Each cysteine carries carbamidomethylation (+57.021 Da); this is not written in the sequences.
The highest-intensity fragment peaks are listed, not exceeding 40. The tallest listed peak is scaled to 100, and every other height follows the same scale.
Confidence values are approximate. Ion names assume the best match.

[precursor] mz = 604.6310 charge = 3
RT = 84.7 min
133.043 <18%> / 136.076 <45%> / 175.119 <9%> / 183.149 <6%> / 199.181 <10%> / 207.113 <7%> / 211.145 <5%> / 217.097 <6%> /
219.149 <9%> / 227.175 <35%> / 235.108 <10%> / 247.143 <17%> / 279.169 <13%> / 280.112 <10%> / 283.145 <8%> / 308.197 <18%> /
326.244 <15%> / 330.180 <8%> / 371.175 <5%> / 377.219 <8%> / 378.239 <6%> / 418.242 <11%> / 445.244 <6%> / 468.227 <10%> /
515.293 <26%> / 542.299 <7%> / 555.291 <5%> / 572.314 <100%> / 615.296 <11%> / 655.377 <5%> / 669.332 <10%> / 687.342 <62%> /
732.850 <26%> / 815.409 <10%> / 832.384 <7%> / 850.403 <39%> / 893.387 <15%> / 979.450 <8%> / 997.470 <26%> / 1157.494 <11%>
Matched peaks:
175.119  y1 +R
418.242  y4 +SGV
515.293  y5 +P
572.314  y6 +G
687.342  y7 +D
850.403  y8 +Y
997.470  y9 +F
1157.494  y10 +C
732.850  y13++ +PPL
235.108  b2 +FS
445.244  b4 +IP
542.299  b5 +P
655.377  b6 +L
815.409  b7 +C
555.291  y6-NH3
669.332  y7-H2O
832.384  y8-H2O
979.450  y9-H2O
217.097  b2-H2O
330.180  b3-H2O
207.113  a2
183.149  internal IP-CO
211.145  internal IP
308.197  internal IPP
371.175  internal PLC
468.227  internal PPLC
615.296  internal PPLCF
133.043  imm. C(cam)
136.076  imm. Y
Top candidate: FSIPPLCFYDGPSGVR (secure, 99%)
Modifications: only the fixed ones
Chemical formula: C84H122N20O23S
Error: -0.0 ppm
Explained intensity: 78%
Bonds covered: 12 of 15
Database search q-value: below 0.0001
From protein: beta-glucosidase (SMACR_03290, A0A8S9A298)
Protein positions: 143-158
Residues whose order the peaks leave open: F1-S2, S13-V15

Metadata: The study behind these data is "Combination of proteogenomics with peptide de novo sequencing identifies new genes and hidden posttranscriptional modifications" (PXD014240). Organism of origin: Sordaria macrospora. The sample: strain: R19027 (wild type); genotype: wild type; genome: PRJNA391581; material: mycelium; time: 7 days; medium: BMM liquid medium; method: trypsin digestion, pH 8. Proteolysis: trypsin.